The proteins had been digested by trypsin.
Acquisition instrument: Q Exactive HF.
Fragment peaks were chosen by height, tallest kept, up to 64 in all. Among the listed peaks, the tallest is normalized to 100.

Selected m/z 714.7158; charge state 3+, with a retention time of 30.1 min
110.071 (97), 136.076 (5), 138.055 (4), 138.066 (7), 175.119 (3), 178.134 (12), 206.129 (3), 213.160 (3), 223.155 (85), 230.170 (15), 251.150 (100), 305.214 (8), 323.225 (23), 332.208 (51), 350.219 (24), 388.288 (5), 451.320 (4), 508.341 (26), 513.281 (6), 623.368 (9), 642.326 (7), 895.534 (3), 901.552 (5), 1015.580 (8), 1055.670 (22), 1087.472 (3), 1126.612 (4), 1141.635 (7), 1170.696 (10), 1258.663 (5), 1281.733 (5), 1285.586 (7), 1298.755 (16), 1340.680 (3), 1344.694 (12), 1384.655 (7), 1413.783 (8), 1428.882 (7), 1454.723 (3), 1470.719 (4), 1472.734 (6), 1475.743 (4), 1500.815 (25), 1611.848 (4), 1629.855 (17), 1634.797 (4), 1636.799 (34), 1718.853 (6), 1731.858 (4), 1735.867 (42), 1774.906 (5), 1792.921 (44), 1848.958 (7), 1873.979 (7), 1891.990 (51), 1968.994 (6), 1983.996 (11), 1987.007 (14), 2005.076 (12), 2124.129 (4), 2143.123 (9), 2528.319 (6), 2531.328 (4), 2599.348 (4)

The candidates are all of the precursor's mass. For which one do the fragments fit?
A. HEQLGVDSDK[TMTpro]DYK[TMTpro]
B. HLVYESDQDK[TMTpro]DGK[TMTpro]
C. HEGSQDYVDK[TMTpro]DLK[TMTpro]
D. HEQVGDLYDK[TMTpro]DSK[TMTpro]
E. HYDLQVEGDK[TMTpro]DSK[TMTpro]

Which one? B, HLVYESDQDK[TMTpro]DGK[TMTpro]. Count of matched b and y ions: 2 for A, 18 for B, 2 for C, 2 for D and 2 for E.

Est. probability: 0.99
Marked peaks: 110.071 -> imm H | 136.076 -> imm Y | 213.160 -> internal LV | 223.155 -> a(2) | 251.150 -> b(2) | 305.214 -> intact tag | 332.208 -> b(3)-H2O | 350.219 -> b(3) | 451.320 -> y(1) | 508.341 -> y(2) | 513.281 -> b(4) | 623.368 -> y(3) | 642.326 -> b(5) | 1055.670 -> y(4) | 1087.472 -> b(9) | 1170.696 -> y(5) | 1281.733 -> y(6)-NH3 | 1298.755 -> y(6) | 1413.783 -> y(7) | 1500.815 -> y(8) | 1611.848 -> y(9)-H2O | 1629.855 -> y(9) | 1634.797 -> b(11) | 1774.906 -> y(10)-H2O | 1792.921 -> y(10) | 1873.979 -> y(11)-H2O | 1891.990 -> y(11) | 2005.076 -> y(12)